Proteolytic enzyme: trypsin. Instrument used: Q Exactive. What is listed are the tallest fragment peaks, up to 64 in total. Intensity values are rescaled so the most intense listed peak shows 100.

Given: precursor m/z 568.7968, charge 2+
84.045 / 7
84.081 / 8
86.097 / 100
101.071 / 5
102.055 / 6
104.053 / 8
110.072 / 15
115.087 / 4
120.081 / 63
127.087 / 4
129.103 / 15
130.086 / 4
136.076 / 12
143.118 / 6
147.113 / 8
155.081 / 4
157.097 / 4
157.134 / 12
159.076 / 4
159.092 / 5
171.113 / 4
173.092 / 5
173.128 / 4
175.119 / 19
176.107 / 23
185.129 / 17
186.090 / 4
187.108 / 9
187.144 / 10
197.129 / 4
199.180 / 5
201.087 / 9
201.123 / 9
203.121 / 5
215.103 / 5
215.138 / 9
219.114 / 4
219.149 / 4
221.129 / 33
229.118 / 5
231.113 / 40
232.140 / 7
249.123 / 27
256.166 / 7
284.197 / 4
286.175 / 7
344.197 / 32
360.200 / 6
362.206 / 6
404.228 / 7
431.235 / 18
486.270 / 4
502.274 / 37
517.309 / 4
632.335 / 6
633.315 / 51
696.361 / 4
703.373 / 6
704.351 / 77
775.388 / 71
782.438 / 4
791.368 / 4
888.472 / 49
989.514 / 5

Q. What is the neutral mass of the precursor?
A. The m/z less the proton mass (1.00728), all multiplied by 2, is 1135.579 Da.

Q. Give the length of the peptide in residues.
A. Peptide length = 11 residues.

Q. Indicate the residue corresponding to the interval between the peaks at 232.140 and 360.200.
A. The distance between the peaks is 128.060, which fits the residue mass of glutamine (Q), 128.059.

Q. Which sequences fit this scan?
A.
1. FTLAAMAAQGR (prob. 99%)

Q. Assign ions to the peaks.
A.
84.045  Imm-Q-NH3
86.097  Imm-L/I
101.071  Imm-Q
104.053  Imm-M
120.081  Imm-F
157.134  int LA-CO
175.119  y1
185.129  int LA
187.144  int TL-CO
197.129  int TL-H2O
215.138  int TL
221.129  a2
231.113  b2-H2O
232.140  y2
249.123  b2
256.166  int LAA
286.175  int TLA
344.197  b3-H2O
360.200  y3
362.206  b3
431.235  y4
486.270  b5-H2O
502.274  y5
633.315  y6
704.351  y7
775.388  y8
888.472  y9
989.514  y10

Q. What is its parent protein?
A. Valine--tRNA ligase (valS, A0A9W6LQQ4, Methylocystis echinoides), residues 578 to 588 (not unique: other genes encoding it, 1).